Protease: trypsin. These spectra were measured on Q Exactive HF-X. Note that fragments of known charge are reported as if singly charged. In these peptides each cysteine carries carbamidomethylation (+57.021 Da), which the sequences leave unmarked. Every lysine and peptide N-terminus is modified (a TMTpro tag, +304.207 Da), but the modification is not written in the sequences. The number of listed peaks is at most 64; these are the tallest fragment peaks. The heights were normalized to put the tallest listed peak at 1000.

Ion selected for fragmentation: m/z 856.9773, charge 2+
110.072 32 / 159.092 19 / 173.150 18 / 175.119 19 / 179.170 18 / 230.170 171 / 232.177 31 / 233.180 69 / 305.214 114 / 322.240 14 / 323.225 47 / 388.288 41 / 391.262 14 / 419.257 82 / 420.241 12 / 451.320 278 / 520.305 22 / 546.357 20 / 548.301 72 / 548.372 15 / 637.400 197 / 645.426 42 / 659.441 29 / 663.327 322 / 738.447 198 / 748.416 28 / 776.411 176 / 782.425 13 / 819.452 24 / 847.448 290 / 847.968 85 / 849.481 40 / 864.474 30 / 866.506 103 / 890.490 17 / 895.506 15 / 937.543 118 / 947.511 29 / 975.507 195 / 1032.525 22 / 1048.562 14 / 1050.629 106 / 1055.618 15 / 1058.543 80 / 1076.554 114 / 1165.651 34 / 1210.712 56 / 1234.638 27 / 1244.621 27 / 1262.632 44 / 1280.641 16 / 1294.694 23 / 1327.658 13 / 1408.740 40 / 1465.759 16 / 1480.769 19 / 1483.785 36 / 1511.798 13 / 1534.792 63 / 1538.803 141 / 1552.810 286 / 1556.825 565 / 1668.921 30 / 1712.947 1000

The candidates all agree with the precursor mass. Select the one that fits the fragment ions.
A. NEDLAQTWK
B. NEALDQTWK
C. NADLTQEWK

Choose A, NEDLAQTWK. A count of matched b and y ions gives 16 for A, 12 for B and 8 for C.

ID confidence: very strong, 99%
Assigned peaks: precursor 1712.947, b3 663.327, b5 847.448, y1 451.320, y3 738.447, y2 637.400, b6 975.507, b4 776.411, y5 937.543, cleaved tag 305.214, b7 1076.554, y6 1050.629, y4 866.506, precursor-H2O^2+ 847.968, b1 419.257, b7-H2O 1058.543, b2 548.301, b8 1262.632, y4-NH3 849.481, y7 1165.651, a6 947.511, a4 748.416, a8 1234.638, b8-H2O 1244.621, a5 819.452, y8 1294.694, a2 520.305, Imm-W 159.092, a7 1048.562, a1 391.262